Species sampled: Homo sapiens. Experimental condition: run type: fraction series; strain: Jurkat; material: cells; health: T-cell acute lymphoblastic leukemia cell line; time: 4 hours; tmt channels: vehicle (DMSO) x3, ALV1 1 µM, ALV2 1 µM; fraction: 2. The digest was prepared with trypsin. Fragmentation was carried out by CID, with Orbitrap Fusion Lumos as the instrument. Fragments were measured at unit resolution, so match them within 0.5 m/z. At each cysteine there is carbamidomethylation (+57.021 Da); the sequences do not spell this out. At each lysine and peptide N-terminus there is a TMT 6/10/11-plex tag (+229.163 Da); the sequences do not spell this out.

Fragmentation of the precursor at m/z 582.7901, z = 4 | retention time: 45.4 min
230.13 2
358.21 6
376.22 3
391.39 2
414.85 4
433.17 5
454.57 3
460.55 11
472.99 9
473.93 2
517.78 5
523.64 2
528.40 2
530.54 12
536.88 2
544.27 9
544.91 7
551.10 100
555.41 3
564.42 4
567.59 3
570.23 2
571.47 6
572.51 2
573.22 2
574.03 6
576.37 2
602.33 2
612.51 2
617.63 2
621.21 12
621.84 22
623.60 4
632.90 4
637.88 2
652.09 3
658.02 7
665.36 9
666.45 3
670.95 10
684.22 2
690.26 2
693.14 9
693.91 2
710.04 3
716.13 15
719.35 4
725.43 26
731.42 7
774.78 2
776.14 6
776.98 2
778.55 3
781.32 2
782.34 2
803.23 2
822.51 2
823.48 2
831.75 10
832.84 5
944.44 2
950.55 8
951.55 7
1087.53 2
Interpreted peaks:
m/z 376.22: y3
m/z 433.17: y4
m/z 570.23: y5
m/z 472.99: y9 2+
m/z 621.21: y12 2+
m/z 460.55: y13 3+
m/z 665.36: b4
m/z 778.55: b5
m/z 950.55: b7
m/z 1087.53: b8
m/z 544.27: b8 2+
m/z 693.14: b11 2+
m/z 831.75: b14 2+
m/z 670.95: b18 3+
m/z 725.43: b19 3+
m/z 666.45: b4 isotope
Possible peptides:
1) QPPLLGDHPAEYGGPHGGYH (prob. 0.99)
PTMs: only the fixed ones; Molecular formula: C103[13C]4H151N28[15N]O30; Error: +1.1 ppm; Matched intensity: 31%; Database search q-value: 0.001; Precursor neutral mass: 2327.131 Da; Order not fixed by the main ion series: Q1-L4, G6-D7, P9-E11, Y12-G14